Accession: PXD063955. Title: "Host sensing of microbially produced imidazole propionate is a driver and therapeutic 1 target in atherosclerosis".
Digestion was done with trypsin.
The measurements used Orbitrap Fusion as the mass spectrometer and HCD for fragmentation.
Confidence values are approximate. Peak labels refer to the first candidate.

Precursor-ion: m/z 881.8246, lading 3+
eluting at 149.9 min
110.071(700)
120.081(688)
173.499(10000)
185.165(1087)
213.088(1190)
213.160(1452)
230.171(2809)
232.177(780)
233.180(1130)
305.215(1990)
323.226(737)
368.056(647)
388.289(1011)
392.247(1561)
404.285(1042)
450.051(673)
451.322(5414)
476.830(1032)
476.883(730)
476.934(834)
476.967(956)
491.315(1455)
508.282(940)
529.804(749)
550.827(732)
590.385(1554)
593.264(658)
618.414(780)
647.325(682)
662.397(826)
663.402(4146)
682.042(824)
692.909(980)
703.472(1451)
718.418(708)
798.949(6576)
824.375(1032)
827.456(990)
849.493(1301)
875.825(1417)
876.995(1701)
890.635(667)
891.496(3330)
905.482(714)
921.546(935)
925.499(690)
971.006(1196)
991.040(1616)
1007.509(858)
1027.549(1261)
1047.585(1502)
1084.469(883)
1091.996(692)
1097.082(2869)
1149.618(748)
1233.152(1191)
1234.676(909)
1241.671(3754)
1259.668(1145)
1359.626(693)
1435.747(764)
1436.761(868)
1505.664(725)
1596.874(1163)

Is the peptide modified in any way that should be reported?
Yes, it carries a TMTpro tag on the N-terminus and a TMTpro tag on K19.

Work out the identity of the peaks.
798.949 is b12++, 451.322 is y1, 663.402 is y3, 891.496 is y5, 1097.082 is b18++, 305.215 is tag ion, 876.995 is b14++, 991.040 is b16++, 392.247 is b1, 590.385 is b3, 1047.585 is y7, 491.315 is b2, 213.160 is int. VL, 703.472 is b4, 875.825 is p-H2O+++, 1027.549 is y16++, 971.006 is y15++, 213.088 is int. PD, 1259.668 is y9, 185.165 is int. VL-CO, 827.456 is b13++, 692.909 is b10++, 921.546 is b6, 529.804 is b7++, 905.482 is y14++, 110.071 is H immonium

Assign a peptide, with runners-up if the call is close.
[+304.2071]-SVVLMSHLGRPDGVPMPDK[+304.2071]
Estimated confidence: 99%

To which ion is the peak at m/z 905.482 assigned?
At m/z 905.482: y14++, corresponding to the last 14 residues (SHLGRPDGVPMPDK), charge 2+.

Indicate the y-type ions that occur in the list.
y1, y3, y5, y7, y9, y14, y15 and y16.

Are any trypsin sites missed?
No.

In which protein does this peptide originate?
Phosphoglycerate kinase 1 (Pgk1, P09411), residues 57 to 75.